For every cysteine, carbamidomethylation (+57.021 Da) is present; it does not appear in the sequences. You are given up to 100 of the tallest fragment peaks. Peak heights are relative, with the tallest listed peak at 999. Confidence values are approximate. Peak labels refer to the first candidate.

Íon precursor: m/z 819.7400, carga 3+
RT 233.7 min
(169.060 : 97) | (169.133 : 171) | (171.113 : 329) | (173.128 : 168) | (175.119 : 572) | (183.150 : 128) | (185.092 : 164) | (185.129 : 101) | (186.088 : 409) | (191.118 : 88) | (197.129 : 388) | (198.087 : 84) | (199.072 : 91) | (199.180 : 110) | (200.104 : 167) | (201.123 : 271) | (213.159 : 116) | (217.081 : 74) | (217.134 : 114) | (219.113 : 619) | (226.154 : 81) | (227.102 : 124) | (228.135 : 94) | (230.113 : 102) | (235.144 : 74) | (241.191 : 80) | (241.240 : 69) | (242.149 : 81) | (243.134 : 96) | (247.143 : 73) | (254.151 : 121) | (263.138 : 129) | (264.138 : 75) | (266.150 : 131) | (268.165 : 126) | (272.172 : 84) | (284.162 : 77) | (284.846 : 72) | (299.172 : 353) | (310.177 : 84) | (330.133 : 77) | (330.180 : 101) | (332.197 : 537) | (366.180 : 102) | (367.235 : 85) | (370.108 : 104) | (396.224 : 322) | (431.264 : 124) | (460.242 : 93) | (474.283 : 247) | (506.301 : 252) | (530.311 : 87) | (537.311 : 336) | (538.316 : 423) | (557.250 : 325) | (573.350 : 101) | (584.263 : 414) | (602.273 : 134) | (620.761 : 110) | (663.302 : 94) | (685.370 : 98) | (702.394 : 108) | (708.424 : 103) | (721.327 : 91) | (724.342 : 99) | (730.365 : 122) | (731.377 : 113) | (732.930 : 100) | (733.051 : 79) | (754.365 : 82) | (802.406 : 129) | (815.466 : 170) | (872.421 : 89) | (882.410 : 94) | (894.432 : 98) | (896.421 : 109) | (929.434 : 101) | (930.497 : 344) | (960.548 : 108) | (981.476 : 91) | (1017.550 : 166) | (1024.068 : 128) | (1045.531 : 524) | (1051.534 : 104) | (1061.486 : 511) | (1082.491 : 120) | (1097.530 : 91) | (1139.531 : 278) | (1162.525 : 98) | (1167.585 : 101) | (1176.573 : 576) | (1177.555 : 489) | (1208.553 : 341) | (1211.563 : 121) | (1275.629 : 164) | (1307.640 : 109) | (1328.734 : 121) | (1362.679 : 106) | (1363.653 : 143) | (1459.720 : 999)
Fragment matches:
175.119 y1 +R
474.283 y3 +WL
573.350 y4 +V
702.394 y5 +E
815.466 y6 +I
930.497 y7 +D
1045.531 y8 +D
1176.573 y9 +M
1275.629 y10 +V
1362.679 y11 +S
1459.720 y12 +P
730.365 y12 2+
602.273 b6
685.370 y5-NH3
198.087 b2-H2O
199.072 b2-NH3
584.263 b6-H2O
266.150 PSV-H2O internal
268.165 GIP internal
284.162 PSV internal
299.172 VAQ internal
367.235 GIPV internal
396.224 PVAQ internal
Match: QSSEGIPVAQPSVMDDIEVWLR at M+1, probability 70%; alternatively QSSEGIPVAQ[+0.9840]PSVMDDIEVWLR, probability 20%
The 1 Da shift has two readings: isotope or deamidation.
Species: Homo sapiens | Measured neutral mass: 2456.198 Da (M+1 peak)

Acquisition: The sample was obtained from Homo sapiens. Experimental condition: strain: OVISE; material: cultured cells; genotype: ARID1A mutant with tet-inducible wild-type ARID1A; treatment: vehicle (DMSO); time: 96 h; medium: RPMI 1640 with 10% fetal calf serum. Proteolysis was carried out with trypsin. Spectra were acquired by HCD fragmentation.